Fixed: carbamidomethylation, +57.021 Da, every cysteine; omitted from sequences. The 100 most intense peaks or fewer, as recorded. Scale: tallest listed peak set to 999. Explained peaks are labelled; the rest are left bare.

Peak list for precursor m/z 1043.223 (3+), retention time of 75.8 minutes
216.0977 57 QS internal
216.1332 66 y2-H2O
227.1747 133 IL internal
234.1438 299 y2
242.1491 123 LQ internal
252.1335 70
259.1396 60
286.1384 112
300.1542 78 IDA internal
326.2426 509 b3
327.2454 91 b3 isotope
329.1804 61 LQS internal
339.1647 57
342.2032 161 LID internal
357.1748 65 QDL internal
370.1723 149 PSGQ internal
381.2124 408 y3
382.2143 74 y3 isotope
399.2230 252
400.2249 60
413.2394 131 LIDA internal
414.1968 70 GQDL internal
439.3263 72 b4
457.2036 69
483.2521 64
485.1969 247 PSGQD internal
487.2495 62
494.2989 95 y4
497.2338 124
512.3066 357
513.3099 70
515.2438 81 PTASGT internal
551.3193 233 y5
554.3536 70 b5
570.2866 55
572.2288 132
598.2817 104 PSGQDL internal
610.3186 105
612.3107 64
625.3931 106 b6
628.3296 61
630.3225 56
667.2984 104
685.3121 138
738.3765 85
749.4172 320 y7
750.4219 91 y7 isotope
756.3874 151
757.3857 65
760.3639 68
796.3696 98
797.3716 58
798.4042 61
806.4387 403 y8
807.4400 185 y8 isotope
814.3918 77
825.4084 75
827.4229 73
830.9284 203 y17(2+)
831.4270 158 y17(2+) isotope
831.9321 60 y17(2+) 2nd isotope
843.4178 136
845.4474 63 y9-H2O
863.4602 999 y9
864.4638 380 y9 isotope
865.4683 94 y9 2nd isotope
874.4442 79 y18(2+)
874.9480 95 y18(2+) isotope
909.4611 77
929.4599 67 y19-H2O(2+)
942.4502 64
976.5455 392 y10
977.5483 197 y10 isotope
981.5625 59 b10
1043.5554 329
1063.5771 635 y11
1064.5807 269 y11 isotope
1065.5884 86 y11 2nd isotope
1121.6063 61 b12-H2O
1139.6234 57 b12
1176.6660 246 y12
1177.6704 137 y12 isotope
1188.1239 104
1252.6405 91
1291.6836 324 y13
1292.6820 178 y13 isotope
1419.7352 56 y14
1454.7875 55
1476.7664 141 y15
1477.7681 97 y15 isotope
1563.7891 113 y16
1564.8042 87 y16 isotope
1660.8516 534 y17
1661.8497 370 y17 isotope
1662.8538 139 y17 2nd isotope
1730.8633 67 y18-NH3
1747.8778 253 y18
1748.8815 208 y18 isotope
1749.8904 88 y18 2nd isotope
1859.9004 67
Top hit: VILIDAPTASGTLQSPSGQDLSLGGPTGLFSK (prob. 99%)
Matched intensity: 75%
Cleavages seen: 22 of 31

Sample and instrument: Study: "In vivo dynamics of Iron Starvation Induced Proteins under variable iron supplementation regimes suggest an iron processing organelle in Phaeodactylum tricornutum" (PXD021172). Biological source: Phaeodactylum tricornutum. The sample: material: cells. The digesting enzyme was trypsin. Instrument = Q Exactive Plus.